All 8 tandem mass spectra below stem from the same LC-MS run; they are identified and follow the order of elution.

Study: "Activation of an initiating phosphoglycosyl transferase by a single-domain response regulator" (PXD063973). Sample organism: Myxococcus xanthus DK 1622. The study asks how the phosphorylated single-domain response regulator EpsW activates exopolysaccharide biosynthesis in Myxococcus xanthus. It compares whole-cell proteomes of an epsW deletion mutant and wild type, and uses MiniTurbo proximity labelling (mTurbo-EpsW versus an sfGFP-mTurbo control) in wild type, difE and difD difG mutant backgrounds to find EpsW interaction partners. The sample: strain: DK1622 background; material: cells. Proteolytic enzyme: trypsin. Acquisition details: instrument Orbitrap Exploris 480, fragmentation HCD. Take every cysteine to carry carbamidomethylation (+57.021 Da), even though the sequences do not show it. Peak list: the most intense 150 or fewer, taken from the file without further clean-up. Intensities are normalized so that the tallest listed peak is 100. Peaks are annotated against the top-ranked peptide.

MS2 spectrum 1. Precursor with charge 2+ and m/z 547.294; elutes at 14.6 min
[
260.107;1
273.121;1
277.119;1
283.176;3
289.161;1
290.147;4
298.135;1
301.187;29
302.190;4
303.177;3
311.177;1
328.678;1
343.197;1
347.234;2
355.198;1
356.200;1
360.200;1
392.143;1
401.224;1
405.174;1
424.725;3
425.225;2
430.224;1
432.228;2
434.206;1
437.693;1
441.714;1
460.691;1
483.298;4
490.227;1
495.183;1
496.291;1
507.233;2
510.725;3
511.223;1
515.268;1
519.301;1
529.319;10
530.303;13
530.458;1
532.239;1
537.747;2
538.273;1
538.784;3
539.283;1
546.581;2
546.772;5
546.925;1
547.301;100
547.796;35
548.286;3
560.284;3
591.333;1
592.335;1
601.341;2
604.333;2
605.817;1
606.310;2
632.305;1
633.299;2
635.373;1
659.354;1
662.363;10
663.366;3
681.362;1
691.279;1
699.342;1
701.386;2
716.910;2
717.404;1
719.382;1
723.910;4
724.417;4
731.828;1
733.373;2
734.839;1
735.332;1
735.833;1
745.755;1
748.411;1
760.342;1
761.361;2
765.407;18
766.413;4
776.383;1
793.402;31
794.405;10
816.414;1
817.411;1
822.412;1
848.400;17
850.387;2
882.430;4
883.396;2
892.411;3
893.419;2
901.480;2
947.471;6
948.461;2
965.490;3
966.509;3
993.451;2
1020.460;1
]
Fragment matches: 793.402: b7 | 301.187: y3 | 765.407: a7 | 662.363: b6 | 794.405: b7 isotope | 947.471: b9 | 766.413: a7 isotope | 302.190: y3 isotope | 538.784: prec-NH3 2+ | 560.284: y6 | 663.366: b6 isotope | 283.176: y3-H2O | 432.228: y4 | 591.333: b5 | 539.283: prec-NH3 2+ isotope | 328.678: y7-NH3 2+ | 776.383: b7-NH3 | 260.107: internal GAM
Best hit: RTYIGAMPGK (0.98)

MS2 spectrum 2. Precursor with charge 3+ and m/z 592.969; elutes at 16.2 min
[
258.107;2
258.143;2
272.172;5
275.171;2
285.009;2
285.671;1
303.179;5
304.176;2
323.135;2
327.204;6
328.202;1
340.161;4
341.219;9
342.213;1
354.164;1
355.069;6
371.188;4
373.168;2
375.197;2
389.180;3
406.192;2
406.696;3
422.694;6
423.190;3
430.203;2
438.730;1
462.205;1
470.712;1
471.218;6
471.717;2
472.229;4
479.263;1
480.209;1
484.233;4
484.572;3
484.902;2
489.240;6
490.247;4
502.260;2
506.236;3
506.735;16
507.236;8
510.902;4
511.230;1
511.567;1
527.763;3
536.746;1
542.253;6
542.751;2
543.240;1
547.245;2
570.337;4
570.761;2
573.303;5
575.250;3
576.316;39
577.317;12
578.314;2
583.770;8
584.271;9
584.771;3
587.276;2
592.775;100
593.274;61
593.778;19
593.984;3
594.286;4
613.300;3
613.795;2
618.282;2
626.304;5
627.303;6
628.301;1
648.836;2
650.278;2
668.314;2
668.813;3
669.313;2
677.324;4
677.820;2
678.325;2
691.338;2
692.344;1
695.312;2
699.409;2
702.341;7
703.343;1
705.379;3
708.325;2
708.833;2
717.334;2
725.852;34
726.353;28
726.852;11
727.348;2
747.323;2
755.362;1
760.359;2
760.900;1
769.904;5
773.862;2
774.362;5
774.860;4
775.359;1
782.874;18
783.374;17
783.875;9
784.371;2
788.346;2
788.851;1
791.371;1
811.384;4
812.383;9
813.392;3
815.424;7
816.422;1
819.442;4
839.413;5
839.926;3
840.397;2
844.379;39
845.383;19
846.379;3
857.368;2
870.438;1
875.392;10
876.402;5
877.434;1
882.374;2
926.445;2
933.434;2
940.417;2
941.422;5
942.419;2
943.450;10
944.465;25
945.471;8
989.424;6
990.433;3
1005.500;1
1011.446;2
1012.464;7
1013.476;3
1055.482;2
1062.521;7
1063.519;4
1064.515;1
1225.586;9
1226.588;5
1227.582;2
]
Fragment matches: 576.316: y5 | 725.852: y13 2+ | 726.353: y13 2+ isotope | 782.874: y14 2+ | 783.374: y14 2+ isotope | 577.317: y5 isotope | 726.852: y13 2+ 2nd isotope | 1225.586: y11 | 783.875: y14 2+ 2nd isotope | 1062.521: y10 | 327.204: b3 | 774.362: y14-NH3 2+ | 941.422: b9-NH3 | 839.413: y15 2+ | 1226.588: y11 isotope | 340.161: internal NPQ | 774.860: y14-NH3 2+ isotope | 819.442: y7 | 677.324: y12 2+ | 1063.519: y10 isotope | 668.813: y12-NH3 2+ | 613.300: y11 2+ | 575.250: internal PQYGE | 389.180: internal PQY | 691.338: y6 | 258.143: y2-NH3 | 668.314: y12-H2O 2+ | 784.371: y14 2+ 3rd isotope | 275.171: y2 | 727.348: y13 2+ 3rd isotope | 942.419: b9-NH3 isotope | 669.313: y12-NH3 2+ isotope | 677.820: y12 2+ isotope | 678.325: y12 2+ 2nd isotope | 773.862: y14-H2O 2+ | 1227.582: y11 2nd isotope | 717.334: y13-NH3 2+ | 692.344: y6 isotope | 479.263: y4 | 775.359: y14-NH3 2+ 2nd isotope | 1005.500: y9 | 755.362: b7-NH3 | 438.730: y8 2+ | 1064.515: y10 2nd isotope
Best hit: VLNPQYGEGKDPGFQK (0.99)
Another precursor seems to contribute: LQELEATEPR (2+, m/z 593.31): 272.172: y2 | 502.260: y4 | 573.303: y5 | 702.341: y6 | 815.424: y7 | 944.465: y8

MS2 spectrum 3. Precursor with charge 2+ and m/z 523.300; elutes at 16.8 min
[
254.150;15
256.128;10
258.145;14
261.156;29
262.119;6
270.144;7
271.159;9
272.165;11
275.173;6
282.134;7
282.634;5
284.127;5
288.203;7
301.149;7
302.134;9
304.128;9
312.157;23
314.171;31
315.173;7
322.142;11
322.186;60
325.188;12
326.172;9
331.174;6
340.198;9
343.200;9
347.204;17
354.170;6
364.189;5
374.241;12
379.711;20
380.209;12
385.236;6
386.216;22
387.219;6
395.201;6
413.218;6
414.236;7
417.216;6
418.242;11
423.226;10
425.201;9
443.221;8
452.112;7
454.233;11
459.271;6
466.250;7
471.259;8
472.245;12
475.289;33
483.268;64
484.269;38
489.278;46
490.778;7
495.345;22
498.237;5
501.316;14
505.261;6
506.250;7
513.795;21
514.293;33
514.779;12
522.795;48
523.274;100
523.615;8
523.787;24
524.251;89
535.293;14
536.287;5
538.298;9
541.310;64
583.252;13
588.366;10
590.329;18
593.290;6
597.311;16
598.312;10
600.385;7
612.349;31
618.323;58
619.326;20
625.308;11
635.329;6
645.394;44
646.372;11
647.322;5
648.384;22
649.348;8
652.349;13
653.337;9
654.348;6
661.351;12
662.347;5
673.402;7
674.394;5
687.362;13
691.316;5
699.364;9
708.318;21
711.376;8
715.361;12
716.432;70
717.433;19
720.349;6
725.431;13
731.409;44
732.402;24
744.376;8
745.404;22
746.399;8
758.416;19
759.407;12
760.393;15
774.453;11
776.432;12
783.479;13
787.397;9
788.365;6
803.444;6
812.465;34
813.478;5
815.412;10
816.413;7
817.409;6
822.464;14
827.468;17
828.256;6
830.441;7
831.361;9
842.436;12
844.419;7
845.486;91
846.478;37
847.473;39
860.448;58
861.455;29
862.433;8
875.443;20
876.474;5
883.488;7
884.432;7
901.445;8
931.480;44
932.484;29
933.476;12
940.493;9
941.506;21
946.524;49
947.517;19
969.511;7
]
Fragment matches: 716.432: y7 | 946.524: y9 | 645.394: y6 | 475.289: y4 | 514.293: prec-H2O 2+ | 261.156: y2 | 312.157: b3-H2O | 717.433: y7 isotope | 827.468: y8-H2O | 374.241: y3 | 343.200: internal AGLT | 302.134: internal TEA | 414.236: y8-H2O 2+ | 284.127: internal TEA-H2O
Best hit: VTEAGLTINK (0.99)
Another precursor seems to contribute: IAELEAATAR (2+, m/z 522.79): 314.171: b3 | 347.204: y3 | 418.242: y4 | 489.278: y5 | 618.323: y6 | 731.409: y7 | 860.448: y8 | 931.480: y9

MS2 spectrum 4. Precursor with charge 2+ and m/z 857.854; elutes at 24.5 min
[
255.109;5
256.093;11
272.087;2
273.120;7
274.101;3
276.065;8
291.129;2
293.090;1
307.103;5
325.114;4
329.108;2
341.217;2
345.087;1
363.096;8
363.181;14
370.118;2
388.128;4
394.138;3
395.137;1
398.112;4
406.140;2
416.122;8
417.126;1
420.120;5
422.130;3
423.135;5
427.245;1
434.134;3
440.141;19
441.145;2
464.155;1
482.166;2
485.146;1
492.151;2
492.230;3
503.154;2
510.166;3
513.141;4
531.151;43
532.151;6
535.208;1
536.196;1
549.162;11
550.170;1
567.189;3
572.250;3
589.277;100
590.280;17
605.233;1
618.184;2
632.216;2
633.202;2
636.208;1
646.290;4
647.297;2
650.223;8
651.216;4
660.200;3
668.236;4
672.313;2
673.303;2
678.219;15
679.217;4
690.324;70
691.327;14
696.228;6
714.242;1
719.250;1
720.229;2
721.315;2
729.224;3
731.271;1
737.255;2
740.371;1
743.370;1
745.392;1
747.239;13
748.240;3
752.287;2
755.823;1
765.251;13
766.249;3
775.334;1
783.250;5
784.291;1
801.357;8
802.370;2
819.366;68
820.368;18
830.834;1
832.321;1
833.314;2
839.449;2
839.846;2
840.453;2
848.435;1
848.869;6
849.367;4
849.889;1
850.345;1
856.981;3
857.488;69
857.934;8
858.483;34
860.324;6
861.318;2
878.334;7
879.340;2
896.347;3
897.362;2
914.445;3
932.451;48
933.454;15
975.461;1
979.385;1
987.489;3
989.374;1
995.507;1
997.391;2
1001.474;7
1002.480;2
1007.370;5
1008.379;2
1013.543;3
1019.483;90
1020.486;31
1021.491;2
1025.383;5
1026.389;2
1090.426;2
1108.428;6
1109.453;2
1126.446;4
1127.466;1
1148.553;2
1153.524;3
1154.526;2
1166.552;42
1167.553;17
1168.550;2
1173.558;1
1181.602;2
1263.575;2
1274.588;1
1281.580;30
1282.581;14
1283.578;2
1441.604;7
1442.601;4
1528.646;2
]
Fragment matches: 589.277: y5 | 1019.483: y9 | 690.324: y6 | 819.366: y7 | 932.451: y8 | 531.151: b5-H2O | 1166.552: y10 | 1020.486: y9 isotope | 1281.580: y11 | 820.368: y7 isotope | 1167.553: y10 isotope | 590.280: y5 isotope | 933.454: y8 isotope | 678.219: b6-H2O | 691.327: y6 isotope | 363.181: y3 | 1282.581: y11 isotope | 765.251: b7-H2O | 256.093: b3-H2O | 549.162: b5 | 801.357: y7-H2O | 416.122: b4-H2O | 363.096: internal SCD | 276.065: internal CD | 1441.604: y12 | 1001.474: y9-H2O | 878.334: b8-H2O | 696.228: b6 | 532.151: b5-H2O isotope | 1108.428: b10-H2O | 420.120: internal GSCD | 423.135: internal CDF | 1007.370: b9-H2O | 1025.383: b9 | 1126.446: b10 | 668.236: a6 | 1442.601: y12 isotope | 679.217: b6-H2O isotope | 896.347: b8 | 510.166: internal SCDF | 274.101: b3 | 434.134: b4 | 766.249: b7-H2O isotope | 572.250: y5-NH3 | 914.445: y8-H2O | 1263.575: y11-H2O | 1528.646: y13 | 1002.480: y9-H2O isotope | 879.340: b8-H2O isotope | 1168.550: y10 2nd isotope | 672.313: y6-H2O | 1283.578: y11 2nd isotope | 673.303: y6-NH3 | 1026.389: b9 isotope | 1021.491: y9 2nd isotope | 1008.379: b9-H2O isotope | 997.391: a9 | 721.315: y12 2+ | 406.140: a4 | 550.170: b5 isotope | 345.087: internal SCD-H2O | 417.126: b4-H2O isotope | 755.823: y13-H2O 2+
Best hit: EGSCDFSLETPEMGR (0.99)

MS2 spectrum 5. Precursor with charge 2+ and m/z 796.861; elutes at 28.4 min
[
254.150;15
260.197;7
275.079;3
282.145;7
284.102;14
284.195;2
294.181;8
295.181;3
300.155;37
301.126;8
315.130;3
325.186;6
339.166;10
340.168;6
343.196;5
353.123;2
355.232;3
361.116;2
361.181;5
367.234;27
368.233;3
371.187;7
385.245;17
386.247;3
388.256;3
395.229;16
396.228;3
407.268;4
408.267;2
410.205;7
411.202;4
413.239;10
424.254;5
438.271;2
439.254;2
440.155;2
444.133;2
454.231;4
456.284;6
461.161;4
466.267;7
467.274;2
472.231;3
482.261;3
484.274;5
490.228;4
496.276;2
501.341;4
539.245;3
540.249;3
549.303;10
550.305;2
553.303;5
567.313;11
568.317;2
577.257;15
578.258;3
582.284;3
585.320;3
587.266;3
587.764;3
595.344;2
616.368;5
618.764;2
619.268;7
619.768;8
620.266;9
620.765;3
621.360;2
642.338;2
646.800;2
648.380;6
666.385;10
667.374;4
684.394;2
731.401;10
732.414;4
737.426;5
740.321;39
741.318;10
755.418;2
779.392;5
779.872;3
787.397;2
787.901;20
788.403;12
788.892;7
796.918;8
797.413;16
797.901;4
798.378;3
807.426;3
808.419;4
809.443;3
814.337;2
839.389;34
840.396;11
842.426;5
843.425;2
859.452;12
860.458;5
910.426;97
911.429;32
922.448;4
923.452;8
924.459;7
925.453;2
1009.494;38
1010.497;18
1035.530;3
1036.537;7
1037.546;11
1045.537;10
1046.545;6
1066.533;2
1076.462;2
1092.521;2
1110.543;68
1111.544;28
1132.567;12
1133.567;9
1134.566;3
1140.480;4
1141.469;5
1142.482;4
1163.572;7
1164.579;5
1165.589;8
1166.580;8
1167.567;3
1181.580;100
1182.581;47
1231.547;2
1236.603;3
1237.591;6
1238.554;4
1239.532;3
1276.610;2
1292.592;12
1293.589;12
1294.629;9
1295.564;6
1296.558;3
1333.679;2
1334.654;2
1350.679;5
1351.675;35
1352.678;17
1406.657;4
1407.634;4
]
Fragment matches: 284.102: b2-NH3 | 1293.589: y10 isotope | 1292.592: y10 | 859.452: y7 | 1132.567: y9 | 1045.537: y8 | 731.401: y6 | 1133.567: y9 isotope | 301.126: b2 | 260.197: y2 | 1046.545: y8 isotope | 842.426: y7-NH3 | 860.458: y7 isotope | 616.368: y5 | 501.341: y4 | 1406.657: y11 | 461.161: b3 | 388.256: y3 | 1134.566: y9 2nd isotope | 646.800: y10 2+ | 444.133: b3-NH3 | 843.425: y7-NH3 isotope
Best hit: WNCSWQDDLQLK (0.90)
Another precursor seems to contribute: ELGIATVAVYSEADR (2+, m/z 797.41): 300.155: b3 | 361.181: y3 | 413.239: b4 | 484.274: b5 | 490.228: y4 | 577.257: y5 | 684.394: b7 | 740.321: y6 | 839.389: y7 | 910.426: y8 | 1009.494: y9 | 1110.543: y10 | 1181.580: y11

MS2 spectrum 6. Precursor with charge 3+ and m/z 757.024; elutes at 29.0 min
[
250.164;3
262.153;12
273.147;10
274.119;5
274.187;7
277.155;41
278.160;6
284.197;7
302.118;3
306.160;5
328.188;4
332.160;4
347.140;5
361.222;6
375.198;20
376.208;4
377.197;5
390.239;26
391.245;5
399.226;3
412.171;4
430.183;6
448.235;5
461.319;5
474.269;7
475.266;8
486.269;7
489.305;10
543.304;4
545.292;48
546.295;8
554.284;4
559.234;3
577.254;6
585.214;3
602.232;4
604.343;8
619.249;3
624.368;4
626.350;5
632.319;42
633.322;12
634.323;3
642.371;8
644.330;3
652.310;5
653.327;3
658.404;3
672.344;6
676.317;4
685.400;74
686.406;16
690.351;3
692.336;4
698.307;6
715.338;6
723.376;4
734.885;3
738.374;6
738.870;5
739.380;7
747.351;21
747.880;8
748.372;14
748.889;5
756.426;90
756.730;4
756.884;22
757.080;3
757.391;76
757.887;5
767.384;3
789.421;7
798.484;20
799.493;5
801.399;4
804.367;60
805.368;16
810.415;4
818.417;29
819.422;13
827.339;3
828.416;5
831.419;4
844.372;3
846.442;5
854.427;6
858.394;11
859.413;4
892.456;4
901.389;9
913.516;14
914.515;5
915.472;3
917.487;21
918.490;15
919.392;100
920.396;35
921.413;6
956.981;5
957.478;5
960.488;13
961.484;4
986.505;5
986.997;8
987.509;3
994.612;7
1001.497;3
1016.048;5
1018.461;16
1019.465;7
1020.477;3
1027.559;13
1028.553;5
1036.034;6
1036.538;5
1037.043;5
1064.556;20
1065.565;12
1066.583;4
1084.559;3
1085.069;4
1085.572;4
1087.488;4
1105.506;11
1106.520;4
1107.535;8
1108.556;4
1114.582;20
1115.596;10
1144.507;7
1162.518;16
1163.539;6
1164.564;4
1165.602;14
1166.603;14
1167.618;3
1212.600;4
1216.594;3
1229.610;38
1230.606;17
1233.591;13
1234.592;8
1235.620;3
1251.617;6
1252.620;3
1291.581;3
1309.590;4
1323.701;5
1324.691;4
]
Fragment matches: 919.392: y9 | 804.367: y8 | 545.292: y5 | 632.319: y6 | 277.155: b2 | 920.396: y9 isotope | 390.239: b3 | 747.351: y7 | 1162.518: y12 | 805.368: y8 isotope | 1018.461: y10 | 1233.591: b12-H2O | 960.488: b9 | 633.322: y6 isotope | 1105.506: y11 | 273.147: y5 2+ | 489.305: b4 | 901.389: y9-H2O | 546.295: y5 isotope | 1234.592: b12-H2O isotope | 1107.535: b10 | 604.343: b5 | 1144.507: y12-H2O | 1019.465: y10 isotope | 789.421: b7 | 1251.617: b12 | 278.160: b2 isotope | 391.245: b3 isotope | 306.160: y2 | 377.197: y3 | 846.442: b8 | 828.416: b8-H2O | 448.235: y4 | 328.188: internal LVD | 961.484: b9 isotope | 1164.564: b11 | 1309.590: y13 | 1087.488: y11-H2O | 1252.620: b12 isotope | 1020.477: y10 2nd isotope | 634.323: y6 2nd isotope | 1291.581: y13-H2O
Best hit: YLLVDGQGNFGSVDGDSPAAMR (0.99)
Another precursor seems to contribute: GMGTTFVCLAVGGNK (2+, m/z 756.37): 347.140: b4 | 375.198: y4 | 474.269: y5 | 818.417: y8 | 917.487: y9 | 1064.556: y10 | 1165.602: y11

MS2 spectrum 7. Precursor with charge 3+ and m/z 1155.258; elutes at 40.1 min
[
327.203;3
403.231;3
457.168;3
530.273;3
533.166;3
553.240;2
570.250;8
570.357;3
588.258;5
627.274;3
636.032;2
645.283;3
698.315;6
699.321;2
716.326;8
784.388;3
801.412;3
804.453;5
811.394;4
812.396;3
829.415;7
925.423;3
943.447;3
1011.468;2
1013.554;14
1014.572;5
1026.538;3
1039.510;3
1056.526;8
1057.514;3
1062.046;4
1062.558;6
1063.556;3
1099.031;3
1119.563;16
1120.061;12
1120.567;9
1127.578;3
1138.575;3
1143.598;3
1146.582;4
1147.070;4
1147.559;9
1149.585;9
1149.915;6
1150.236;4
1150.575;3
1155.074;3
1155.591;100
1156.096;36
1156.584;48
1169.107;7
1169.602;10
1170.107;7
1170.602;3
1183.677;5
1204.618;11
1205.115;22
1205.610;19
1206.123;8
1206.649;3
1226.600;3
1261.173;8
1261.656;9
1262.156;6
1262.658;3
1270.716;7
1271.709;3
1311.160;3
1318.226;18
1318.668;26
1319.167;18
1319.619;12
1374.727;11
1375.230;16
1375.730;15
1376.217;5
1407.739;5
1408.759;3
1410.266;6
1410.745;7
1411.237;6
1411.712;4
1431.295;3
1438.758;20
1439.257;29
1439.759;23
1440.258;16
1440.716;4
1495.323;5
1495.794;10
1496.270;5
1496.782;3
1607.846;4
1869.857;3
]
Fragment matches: 1439.257: y28 2+ isotope | 1439.759: y28 2+ 2nd isotope | 1205.115: y23 2+ isotope | 1438.758: y28 2+ | 1205.610: y23 2+ 2nd isotope | 1440.258: y28 2+ 3rd isotope | 1375.230: y26 2+ isotope | 1119.563: y21 2+ | 1375.730: y26 2+ 2nd isotope | 1013.554: y9 | 1120.061: y21 2+ isotope | 1204.618: y23 2+ | 1374.727: y26 2+ | 1169.602: y22 2+ isotope | 1120.567: y21 2+ 2nd isotope | 1149.585: prec-NH3 3+ | 570.250: b7-H2O | 1056.526: b12 | 1261.173: y24 2+ | 716.326: b9 | 1169.107: y22 2+ | 829.415: b10 | 1270.716: y12 | 1170.107: y22 2+ 2nd isotope | 698.315: b9-H2O | 1149.915: prec-NH3 3+ isotope | 1410.266: y27 2+ | 1407.739: y13 | 1183.677: y11 | 1495.323: y29 2+ | 588.258: b7 | 804.453: y15 2+ | 1062.046: y20 2+ | 1607.846: y15 | 811.394: b10-H2O | 627.274: b8-H2O | 645.283: b8 | 1271.709: y12 isotope | 1170.602: y22 2+ 3rd isotope | 812.396: b10-H2O isotope | 403.231: y3 | 457.168: b6-H2O | 1127.578: b13 | 801.412: a10 | 1039.510: b12-NH3 | 943.447: b11 | 925.423: b11-H2O | 1026.538: y19 2+ | 699.321: b9-H2O isotope
Best hit: ASGDGSLGAINLAVDACNAVSLHSGLPISVVDLDR (0.90)

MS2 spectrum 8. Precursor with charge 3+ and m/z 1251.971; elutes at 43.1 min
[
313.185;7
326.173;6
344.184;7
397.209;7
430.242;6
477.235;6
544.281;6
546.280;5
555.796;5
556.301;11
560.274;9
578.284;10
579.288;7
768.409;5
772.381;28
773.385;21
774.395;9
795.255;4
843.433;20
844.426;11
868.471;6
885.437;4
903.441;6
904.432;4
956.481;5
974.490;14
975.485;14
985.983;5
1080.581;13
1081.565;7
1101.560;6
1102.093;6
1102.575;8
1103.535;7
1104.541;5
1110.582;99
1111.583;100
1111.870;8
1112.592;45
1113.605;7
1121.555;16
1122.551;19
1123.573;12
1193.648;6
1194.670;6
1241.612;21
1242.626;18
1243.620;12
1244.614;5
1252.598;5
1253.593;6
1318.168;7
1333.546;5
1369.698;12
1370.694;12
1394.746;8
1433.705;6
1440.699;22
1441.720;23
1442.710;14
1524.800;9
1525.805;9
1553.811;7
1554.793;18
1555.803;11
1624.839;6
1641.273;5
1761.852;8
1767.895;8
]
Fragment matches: 1111.583: y10 isotope | 1110.582: y10 | 1112.592: y10 2nd isotope | 772.381: y6 | 1440.699: y13 | 1241.612: y11 | 773.385: y6 isotope | 843.433: y7 | 1122.551: b10 isotope | 1242.626: y11 isotope | 1121.555: b10 | 974.490: b9 | 975.485: b9 isotope | 1369.698: y12 | 1370.694: y12 isotope | 1243.620: y11 2nd isotope | 578.284: b5 | 560.274: b5-H2O | 774.395: y6 2nd isotope | 1102.575: y20-NH3 2+ | 1113.605: y10 3rd isotope | 397.209: internal PVEA | 579.288: b5 isotope | 1103.535: b10-H2O | 344.184: internal LET | 1553.811: y14 | 313.185: internal VNV | 903.441: b8 | 326.173: internal PVE | 1102.093: y20-H2O 2+ | 544.281: internal PVEAF | 477.235: b4 | 1104.541: b10-H2O isotope | 956.481: b9-H2O | 1244.614: y11 3rd isotope | 768.409: y14-H2O 2+ | 555.796: y10 2+ | 546.280: y4 | 885.437: b8-H2O
Best hit: AYLETPVEAFPDVTNLQVNVIAQMPGLAPEEIER (0.90)